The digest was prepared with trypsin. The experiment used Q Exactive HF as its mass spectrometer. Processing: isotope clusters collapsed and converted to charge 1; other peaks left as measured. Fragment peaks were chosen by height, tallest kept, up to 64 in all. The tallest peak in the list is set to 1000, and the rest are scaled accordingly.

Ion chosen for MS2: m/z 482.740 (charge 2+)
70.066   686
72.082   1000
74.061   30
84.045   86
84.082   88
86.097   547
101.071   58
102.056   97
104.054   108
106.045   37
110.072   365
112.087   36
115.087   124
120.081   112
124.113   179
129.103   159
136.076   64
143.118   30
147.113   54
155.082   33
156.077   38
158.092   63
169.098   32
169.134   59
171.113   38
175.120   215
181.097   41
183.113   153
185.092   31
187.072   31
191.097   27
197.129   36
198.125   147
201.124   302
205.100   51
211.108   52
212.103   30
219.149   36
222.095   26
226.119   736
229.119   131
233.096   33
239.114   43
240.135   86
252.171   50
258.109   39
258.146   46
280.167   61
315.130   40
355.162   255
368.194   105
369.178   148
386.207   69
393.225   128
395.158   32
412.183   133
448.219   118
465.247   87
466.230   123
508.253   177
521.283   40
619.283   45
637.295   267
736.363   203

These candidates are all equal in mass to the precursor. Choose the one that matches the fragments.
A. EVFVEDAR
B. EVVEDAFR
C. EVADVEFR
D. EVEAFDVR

Pick B, EVVEDAFR. Matched b and y ions stand at 3 for A, 6 for B, 3 for C and 3 for D.

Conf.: firm, 99%
Labelled peaks:
y1 175.12
y3 393.23
y4 508.25
y5 637.30
y6 736.36
b2 229.12
y1-NH3 158.09
y5-H2O 619.28
b2-H2O 211.11
a1 102.06
a2 201.12
imm(V) 72.08
imm(E-H2O) 84.05
imm(R-NH3) 112.09
imm(F) 120.08